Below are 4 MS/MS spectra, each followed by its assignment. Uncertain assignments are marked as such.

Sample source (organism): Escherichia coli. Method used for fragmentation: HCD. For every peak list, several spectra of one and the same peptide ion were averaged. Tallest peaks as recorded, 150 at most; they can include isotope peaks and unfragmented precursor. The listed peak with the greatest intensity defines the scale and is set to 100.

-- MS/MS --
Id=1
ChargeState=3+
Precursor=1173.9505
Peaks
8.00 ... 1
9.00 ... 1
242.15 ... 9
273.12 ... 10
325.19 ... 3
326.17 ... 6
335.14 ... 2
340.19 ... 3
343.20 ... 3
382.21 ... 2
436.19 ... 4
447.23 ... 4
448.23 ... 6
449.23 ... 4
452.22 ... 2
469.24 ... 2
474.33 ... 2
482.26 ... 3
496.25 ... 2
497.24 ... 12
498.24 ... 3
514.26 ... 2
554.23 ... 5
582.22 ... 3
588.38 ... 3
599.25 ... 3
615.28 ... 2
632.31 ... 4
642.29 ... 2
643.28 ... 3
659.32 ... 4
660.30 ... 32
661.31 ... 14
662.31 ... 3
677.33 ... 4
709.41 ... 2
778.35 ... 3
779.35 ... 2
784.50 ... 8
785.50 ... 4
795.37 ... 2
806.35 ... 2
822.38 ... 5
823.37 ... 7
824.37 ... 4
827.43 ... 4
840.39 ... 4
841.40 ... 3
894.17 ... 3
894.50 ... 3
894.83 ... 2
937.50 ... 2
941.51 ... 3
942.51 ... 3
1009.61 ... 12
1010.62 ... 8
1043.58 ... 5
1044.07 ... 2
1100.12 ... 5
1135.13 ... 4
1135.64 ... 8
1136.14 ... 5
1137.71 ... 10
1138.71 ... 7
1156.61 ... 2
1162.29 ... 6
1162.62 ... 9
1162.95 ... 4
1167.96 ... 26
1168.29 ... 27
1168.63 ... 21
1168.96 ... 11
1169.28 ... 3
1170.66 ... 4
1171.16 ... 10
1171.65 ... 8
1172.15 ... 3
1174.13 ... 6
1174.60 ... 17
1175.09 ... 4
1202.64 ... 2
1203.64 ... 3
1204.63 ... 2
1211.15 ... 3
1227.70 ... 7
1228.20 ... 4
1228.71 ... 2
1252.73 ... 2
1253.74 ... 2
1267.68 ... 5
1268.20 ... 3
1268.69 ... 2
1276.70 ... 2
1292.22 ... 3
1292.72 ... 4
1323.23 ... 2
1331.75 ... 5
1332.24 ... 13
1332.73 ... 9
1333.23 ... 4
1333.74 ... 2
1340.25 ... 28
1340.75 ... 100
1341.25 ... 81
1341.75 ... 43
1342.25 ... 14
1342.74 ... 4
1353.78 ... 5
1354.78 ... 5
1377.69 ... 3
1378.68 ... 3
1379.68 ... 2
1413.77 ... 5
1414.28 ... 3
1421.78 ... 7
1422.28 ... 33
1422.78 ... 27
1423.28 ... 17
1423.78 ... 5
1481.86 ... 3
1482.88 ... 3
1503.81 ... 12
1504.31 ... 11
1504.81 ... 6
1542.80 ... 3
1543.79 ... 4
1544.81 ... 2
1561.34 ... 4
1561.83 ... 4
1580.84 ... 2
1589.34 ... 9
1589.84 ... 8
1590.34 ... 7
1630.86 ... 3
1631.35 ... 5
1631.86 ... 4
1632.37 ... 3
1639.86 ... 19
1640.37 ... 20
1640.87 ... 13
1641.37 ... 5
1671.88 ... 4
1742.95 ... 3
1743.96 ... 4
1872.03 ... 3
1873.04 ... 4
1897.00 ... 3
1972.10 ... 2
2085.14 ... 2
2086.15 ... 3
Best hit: QITGNYYPELAALNVEN(+0.98)FKTDKPQPVNTLLK (medium, 80%) / QITGNYYPELAALN(+0.98)VENFKTDKPQPVNTLLK (very low, 20%)
Fragment assignments (best match): 242.15 is b_2, 273.12 is int TGN, 325.19 is b_3-H2O, 326.17 is b_3-NH3, 335.14 is int GNY, 340.19 is int PEL, 343.20 is b_3, 382.21 is b_4-H2O, 436.19 is int TGNY, 469.24 is int DKPQ, 474.33 is y_4, 482.26 is int PELAA, 496.25 is b_5-H2O, 497.24 is b_5-NH3, 498.24 is b_5-NH3 isotope, 514.26 is b_5, 588.38 is y_5, 659.32 is b_6-H2O, 660.30 is b_6-NH3, 661.31 is b_6-NH3 isotope, 662.31 is b_6-NH3 2nd isotope, 677.33 is b_6, 784.50 is y_7, 785.50 is y_7 isotope, 822.38 is b_7-H2O, 823.37 is b_7-NH3, 824.37 is b_7-NH3 isotope, 840.39 is b_7, 841.40 is b_7 isotope, 1009.61 is y_9, 1010.62 is y_9 isotope, 1043.58 is y_18(2+), 1044.07 is y_18(2+) isotope, 1100.12 is y_19(2+), 1135.64 is y_20(2+), 1136.14 is y_20(2+) isotope, 1137.71 is y_10, 1138.71 is y_10 isotope, 1167.96 is p-H2O(3+), 1168.29 is p-H2O(3+) isotope, 1168.63 is p-H2O(3+) 2nd isotope, 1168.96 is p-H2O(3+) 3rd isotope, 1171.16 is y_21(2+), 1171.65 is y_21(2+) isotope, 1172.15 is y_21(2+) 2nd isotope, 1227.70 is y_22(2+), 1228.20 is y_22(2+) isotope, 1228.71 is y_22(2+) 2nd isotope, 1252.73 is y_11, 1253.74 is y_11 isotope, 1292.22 is y_23(2+), 1292.72 is y_23(2+) isotope, 1331.75 is y_24-H2O(2+), 1332.24 is y_24-NH3(2+), 1332.73 is y_24-NH3(2+) isotope, 1333.23 is y_24-NH3(2+) 2nd isotope, 1333.74 is y_24-NH3(2+) 3rd isotope, 1340.75 is y_24(2+), 1341.25 is y_24(2+) isotope, 1341.75 is y_24(2+) 2nd isotope, 1342.25 is y_24(2+) 3rd isotope, 1353.78 is y_12, 1354.78 is y_12 isotope, 1413.77 is y_25-NH3(2+), 1414.28 is y_25-NH3(2+) isotope, 1422.28 is y_25(2+), 1422.78 is y_25(2+) isotope, 1423.28 is y_25(2+) 2nd isotope, 1423.78 is y_25(2+) 3rd isotope, 1481.86 is y_13, 1482.88 is y_13 isotope, 1503.81 is y_26(2+), 1504.31 is y_26(2+) isotope, 1504.81 is y_26(2+) 2nd isotope, 1580.84 is y_28-NH3(2+), 1589.34 is y_28(2+), 1589.84 is y_28(2+) isotope, 1590.34 is y_28(2+) 2nd isotope, 1630.86 is b_29(2+), 1631.35 is b_29(2+) isotope, 1631.86 is b_29(2+) 2nd isotope, 1632.37 is b_29(2+) 3rd isotope, 1639.86 is y_29(2+), 1640.37 is y_29(2+) isotope, 1640.87 is y_29(2+) 2nd isotope, 1641.37 is y_29(2+) 3rd isotope, 1743.96 is y_15, 1873.04 is y_16, 1972.10 is y_17, 2086.15 is y_18

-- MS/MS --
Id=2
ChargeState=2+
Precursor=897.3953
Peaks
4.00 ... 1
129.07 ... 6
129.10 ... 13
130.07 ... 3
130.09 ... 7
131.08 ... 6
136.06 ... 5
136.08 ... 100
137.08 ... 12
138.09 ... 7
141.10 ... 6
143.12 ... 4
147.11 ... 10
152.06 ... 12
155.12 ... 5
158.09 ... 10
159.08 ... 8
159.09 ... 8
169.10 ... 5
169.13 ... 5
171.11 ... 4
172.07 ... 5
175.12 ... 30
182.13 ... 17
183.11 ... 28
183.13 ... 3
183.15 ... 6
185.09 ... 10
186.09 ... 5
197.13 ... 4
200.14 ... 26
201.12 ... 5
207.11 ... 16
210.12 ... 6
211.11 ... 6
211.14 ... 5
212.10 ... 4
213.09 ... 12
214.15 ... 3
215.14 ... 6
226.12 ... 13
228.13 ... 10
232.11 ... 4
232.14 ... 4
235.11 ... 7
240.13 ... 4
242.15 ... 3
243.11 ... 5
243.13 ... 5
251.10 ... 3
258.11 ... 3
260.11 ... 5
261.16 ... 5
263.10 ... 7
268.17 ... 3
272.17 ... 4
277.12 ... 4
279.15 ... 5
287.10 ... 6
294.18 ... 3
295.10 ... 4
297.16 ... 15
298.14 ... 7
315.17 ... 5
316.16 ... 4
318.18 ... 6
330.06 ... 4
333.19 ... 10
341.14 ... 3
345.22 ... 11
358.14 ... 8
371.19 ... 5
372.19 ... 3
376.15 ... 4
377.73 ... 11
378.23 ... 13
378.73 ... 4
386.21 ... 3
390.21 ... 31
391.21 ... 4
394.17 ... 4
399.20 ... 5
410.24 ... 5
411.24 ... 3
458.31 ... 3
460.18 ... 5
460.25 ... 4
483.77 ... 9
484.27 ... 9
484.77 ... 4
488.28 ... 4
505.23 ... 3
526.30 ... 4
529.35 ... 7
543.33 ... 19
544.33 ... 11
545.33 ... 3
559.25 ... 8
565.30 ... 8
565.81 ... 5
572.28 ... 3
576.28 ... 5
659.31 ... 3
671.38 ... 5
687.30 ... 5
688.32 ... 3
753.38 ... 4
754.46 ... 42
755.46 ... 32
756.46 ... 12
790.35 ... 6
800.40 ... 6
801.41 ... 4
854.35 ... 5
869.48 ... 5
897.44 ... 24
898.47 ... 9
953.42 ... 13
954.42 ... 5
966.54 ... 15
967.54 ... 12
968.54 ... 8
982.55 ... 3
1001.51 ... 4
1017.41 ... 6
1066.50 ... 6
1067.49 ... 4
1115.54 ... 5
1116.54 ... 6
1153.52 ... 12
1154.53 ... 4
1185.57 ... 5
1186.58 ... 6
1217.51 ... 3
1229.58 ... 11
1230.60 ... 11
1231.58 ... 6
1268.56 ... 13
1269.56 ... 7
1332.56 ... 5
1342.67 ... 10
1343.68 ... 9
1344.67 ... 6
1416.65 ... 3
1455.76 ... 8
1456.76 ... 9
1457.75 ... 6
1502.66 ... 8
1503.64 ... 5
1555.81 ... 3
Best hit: QVSFN(+0.98)SIYM(+15.99)MADSGAR (low, 55%) / QVSFN(+0.98)SIYMM(+15.99)ADSGAR (low, 40%)
Fragment assignments (best match): 136.08 is imm. Y, 137.08 is imm. Y isotope, 158.09 is y_1-NH3, 175.12 is y_1, 200.14 is a_2, 210.12 is b_2-H2O, 211.11 is b_2-NH3, 228.13 is b_2, 297.16 is b_3-H2O, 298.14 is b_3-NH3, 315.17 is b_3, 372.19 is y_4-H2O, 390.21 is y_4, 391.21 is y_4 isotope, 505.23 is y_5, 559.25 is b_5-H2O, 576.28 is y_6, 790.35 is y_8-CH4SO, 854.35 is y_8, 953.42 is y_9-CH4SO, 954.42 is y_9-CH4SO isotope, 1017.41 is y_9, 1066.50 is y_10-CH4SO, 1067.49 is y_10-CH4SO isotope, 1153.52 is y_11-CH4SO, 1154.53 is b_10-CH4SO, 1268.56 is y_12-CH4SO, 1269.56 is y_12-CH4SO isotope, 1332.56 is y_12, 1502.66 is y_14-CH4SO, 1503.64 is y_14-CH4SO isotope

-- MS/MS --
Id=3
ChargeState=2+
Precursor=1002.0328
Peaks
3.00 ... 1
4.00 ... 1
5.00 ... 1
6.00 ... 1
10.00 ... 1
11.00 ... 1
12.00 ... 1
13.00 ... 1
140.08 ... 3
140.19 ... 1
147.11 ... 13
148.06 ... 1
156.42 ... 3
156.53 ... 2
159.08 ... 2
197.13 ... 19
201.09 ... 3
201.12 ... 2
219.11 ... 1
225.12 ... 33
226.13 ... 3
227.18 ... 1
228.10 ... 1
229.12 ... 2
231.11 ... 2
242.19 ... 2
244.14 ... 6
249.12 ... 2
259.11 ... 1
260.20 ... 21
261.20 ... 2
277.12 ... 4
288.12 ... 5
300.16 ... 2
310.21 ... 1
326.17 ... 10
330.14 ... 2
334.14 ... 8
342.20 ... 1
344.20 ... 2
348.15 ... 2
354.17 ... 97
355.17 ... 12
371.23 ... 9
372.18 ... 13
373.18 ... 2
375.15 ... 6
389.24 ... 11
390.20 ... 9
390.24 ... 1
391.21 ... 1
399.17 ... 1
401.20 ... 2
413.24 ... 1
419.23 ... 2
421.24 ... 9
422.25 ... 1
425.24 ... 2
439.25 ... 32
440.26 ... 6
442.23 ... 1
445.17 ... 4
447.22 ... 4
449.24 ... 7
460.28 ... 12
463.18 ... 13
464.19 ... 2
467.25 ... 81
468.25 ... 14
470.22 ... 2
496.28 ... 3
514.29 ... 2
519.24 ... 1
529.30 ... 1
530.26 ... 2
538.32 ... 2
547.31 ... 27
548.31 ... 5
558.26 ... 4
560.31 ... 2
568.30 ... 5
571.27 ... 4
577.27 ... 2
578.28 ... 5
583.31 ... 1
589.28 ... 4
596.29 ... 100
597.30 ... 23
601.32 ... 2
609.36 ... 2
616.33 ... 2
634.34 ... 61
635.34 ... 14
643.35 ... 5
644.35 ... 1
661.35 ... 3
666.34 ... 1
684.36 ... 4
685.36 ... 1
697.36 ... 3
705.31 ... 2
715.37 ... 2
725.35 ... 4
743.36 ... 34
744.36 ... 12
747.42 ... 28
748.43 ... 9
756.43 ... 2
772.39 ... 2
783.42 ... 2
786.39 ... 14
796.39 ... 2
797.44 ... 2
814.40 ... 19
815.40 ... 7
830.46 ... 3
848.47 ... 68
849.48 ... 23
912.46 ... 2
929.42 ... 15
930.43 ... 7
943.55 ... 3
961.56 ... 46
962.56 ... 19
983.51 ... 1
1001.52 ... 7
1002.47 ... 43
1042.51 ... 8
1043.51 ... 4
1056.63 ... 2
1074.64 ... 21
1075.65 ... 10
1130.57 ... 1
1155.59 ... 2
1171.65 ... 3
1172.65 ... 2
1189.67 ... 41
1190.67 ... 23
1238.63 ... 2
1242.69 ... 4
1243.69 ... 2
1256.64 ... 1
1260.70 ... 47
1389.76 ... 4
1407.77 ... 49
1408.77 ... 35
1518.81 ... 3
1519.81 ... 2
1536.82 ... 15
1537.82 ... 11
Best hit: Q(-17.03)LELEFADLLTLSSAELK (high, 99%)
Fragment assignments: 147.11 is y_1, 159.08 is int SA, 197.13 is a_2, 201.09 is int AE, 201.12 is int LS, 219.11 is int FA, 225.12 is b_2, 226.13 is b_2 isotope, 227.18 is int LL, 229.12 is int DL, 242.19 is y_2-H2O, 249.12 is int EF-CO, 259.11 is int EF-H2O, 260.20 is y_2, 261.20 is y_2 isotope, 277.12 is int EF, 288.12 is int SAE, 300.16 is int ADL, 326.17 is a_3, 330.14 is int EFA-H2O, 334.14 is int FAD, 342.20 is int DLL, 348.15 is int EFA, 354.17 is b_3, 355.17 is b_3 isotope, 371.23 is y_3-H2O, 372.18 is int ELE, 373.18 is int ELE isotope, 375.15 is int SSAE, 389.24 is y_3, 390.20 is int LEF, 390.24 is y_3 isotope, 391.21 is int LEF isotope, 401.20 is int SAEL, 413.24 is int ADLL, 439.25 is a_4, 440.26 is a_4 isotope, 447.22 is int FADL, 449.24 is b_4-H2O, 460.28 is y_4, 463.18 is int EFAD, 464.19 is int EFAD isotope, 467.25 is b_4, 468.25 is b_4 isotope, 519.24 is int ELEF, 529.30 is y_5-H2O, 547.31 is y_5, 548.31 is y_5 isotope, 568.30 is a_5, 578.28 is b_5-H2O, 596.29 is b_5, 597.30 is b_5 isotope, 616.33 is y_6-H2O, 634.34 is y_6, 635.34 is y_6 isotope, 715.37 is a_6, 725.35 is b_6-H2O, 743.36 is b_6, 744.36 is b_6 isotope, 747.42 is y_7, 748.43 is y_7 isotope, 786.39 is a_7, 796.39 is b_7-H2O, 814.40 is b_7, 815.40 is b_7 isotope, 830.46 is y_8-H2O, 848.47 is y_8, 849.48 is y_8 isotope, 929.42 is b_8, 930.43 is b_8 isotope, 943.55 is y_9-H2O, 961.56 is y_9, 962.56 is y_9 isotope, 1042.51 is b_9, 1043.51 is b_9 isotope, 1056.63 is y_10-H2O, 1074.64 is y_10, 1075.65 is y_10 isotope, 1155.59 is b_10, 1171.65 is y_11-H2O, 1172.65 is y_11-H2O isotope, 1189.67 is y_11, 1190.67 is y_11 isotope, 1238.63 is b_11-H2O, 1242.69 is y_12-H2O, 1243.69 is y_12-H2O isotope, 1256.64 is b_11, 1260.70 is y_12, 1389.76 is y_13-H2O, 1407.77 is y_13, 1408.77 is y_13 isotope, 1518.81 is y_14-H2O, 1519.81 is y_14-H2O isotope, 1536.82 is y_14, 1537.82 is y_14 isotope

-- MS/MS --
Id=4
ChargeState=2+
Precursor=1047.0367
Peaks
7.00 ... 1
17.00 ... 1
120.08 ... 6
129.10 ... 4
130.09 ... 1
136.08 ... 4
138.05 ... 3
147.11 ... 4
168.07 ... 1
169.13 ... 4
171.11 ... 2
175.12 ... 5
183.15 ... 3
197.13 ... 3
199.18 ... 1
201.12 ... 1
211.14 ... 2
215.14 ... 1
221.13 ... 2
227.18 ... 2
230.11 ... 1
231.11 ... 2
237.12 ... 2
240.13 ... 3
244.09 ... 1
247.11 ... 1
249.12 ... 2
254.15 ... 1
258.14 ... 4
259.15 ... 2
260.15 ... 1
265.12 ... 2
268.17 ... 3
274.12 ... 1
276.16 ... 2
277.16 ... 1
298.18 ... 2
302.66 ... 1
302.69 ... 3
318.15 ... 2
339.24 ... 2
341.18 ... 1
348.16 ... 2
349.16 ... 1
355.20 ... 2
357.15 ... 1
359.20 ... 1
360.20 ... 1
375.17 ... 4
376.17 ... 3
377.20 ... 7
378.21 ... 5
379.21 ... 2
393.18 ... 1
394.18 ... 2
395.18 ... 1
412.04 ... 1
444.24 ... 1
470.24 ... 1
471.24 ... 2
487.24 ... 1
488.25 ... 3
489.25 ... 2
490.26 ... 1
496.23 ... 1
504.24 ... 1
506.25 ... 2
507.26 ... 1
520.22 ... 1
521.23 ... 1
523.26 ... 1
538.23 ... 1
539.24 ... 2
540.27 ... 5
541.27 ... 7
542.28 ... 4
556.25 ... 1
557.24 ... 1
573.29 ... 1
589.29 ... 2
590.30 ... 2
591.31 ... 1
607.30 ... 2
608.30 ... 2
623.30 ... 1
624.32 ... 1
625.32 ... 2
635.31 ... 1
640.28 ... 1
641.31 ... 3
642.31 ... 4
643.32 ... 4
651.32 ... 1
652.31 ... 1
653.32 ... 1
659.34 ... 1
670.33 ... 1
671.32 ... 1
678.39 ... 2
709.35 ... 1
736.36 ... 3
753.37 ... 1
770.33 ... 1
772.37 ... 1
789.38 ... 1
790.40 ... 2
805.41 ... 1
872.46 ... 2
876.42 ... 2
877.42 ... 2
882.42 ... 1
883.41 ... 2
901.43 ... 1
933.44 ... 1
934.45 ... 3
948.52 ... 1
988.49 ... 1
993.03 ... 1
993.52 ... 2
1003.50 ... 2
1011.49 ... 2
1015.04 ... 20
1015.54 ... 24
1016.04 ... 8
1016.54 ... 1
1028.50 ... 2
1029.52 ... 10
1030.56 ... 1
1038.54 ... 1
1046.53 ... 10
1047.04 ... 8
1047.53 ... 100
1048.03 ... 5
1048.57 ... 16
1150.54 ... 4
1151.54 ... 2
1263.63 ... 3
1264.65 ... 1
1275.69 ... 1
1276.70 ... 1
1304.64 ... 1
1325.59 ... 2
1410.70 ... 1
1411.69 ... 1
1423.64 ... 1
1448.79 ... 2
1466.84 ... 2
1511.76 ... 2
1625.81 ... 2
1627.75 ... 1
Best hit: PVTGLNTFIYDNVGEANIR (high, 99%)
Fragment assignments: 120.08 is imm. F, 136.08 is imm. Y, 169.13 is a_2, 175.12 is y_1, 197.13 is b_2, 240.13 is int VTG-H2O, 258.14 is int VTG, 298.18 is b_3, 355.20 is b_4, 623.30 is y_11-H2O(2+), 642.31 is y_6-NH3, 643.32 is y_6-NH3 isotope, 659.34 is y_6, 872.46 is y_8, 1038.54 is p-NH3(2+), 1047.04 is p(2+), 1150.54 is y_10, 1151.54 is y_10 isotope, 1263.63 is y_11, 1264.65 is y_11 isotope, 1410.70 is y_12, 1411.69 is y_12 isotope, 1511.76 is y_13, 1625.81 is y_14